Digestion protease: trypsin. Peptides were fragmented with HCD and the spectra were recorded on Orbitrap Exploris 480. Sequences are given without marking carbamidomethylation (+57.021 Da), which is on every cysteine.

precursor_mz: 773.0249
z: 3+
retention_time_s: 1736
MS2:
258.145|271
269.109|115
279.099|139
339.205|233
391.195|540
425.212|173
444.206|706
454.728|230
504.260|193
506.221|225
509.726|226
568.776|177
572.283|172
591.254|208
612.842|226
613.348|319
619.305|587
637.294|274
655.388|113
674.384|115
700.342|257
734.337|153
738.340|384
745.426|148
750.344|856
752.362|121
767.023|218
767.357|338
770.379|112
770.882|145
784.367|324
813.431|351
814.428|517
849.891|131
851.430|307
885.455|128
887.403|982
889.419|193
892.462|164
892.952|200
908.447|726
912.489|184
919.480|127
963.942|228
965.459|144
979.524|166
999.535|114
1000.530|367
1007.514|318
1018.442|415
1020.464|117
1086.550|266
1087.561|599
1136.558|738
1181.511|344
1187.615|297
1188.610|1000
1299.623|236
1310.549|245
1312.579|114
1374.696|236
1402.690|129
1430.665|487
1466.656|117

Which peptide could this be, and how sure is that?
{"RTYTDTIGVEYMHMLDSER": "near certain, 99%"}

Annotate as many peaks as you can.
y7 887.403, y6 750.344, b10 1136.558, b8 908.447, y7(2+) 444.206, y5 619.305, y3 391.195, b12 1430.665, y8 1018.442, b6 738.340, y9 1181.511, prec-NH3(3+) 767.357, b13(2+) 784.367, b9 1007.514, b7 851.430, b5 637.294, y10 1310.549, b11 1299.623, b8(2+) 454.728, b16(2+) 963.942, y8(2+) 509.726, y4 506.221, prec-H2O(3+) 767.023, y9(2+) 591.254, b9(2+) 504.260, b10(2+) 568.776, a9 979.524, b14(2+) 849.891, y12 1466.656, MH internal 269.109

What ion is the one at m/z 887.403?
For m/z 887.403, the assignment is y7: the last 7 residues (HMLDSER), charge 1+.

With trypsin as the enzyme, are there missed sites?
The peptide has 1, after R1.

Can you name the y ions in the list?
y3, y4, y5, y6, y7, y8, y9, y10 and y12.